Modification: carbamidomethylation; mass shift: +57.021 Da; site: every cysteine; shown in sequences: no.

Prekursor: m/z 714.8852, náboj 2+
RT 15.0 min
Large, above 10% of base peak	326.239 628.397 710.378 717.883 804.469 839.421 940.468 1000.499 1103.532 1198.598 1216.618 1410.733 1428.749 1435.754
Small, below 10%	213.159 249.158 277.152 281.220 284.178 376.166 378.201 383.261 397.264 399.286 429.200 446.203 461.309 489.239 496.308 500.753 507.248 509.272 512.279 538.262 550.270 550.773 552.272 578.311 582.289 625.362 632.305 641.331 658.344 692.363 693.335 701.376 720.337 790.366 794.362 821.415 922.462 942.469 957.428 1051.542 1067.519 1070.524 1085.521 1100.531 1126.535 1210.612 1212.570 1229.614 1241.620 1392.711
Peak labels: 512.279 is y4 | 710.378 is y6 | 839.421 is y7 | 940.468 is y8 | 1103.532 is y9 | 552.272 is y9^2 | 1216.618 is y10 | 658.344 is y11^2 | 213.159 is b2 | 326.239 is b3 | 692.363 is y6-H2O | 821.415 is y7-H2O | 922.462 is y8-H2O | 1085.521 is y9-H2O | 1198.598 is y10-H2O | 701.376 is b6-H2O | 249.158 is int. IY-CO | 277.152 is int. IY | 378.201 is int. IYT
Rank 1: IVIYTEPTDLHK (secure)
PTMs: none
Explained intensity: 58%
Bond coverage: 7 of 11
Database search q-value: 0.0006
Measured neutral mass: 1427.756 Da

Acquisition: Proteins were subjected to digestion with trypsin. What were the spectra measured on? timsTOF Pro.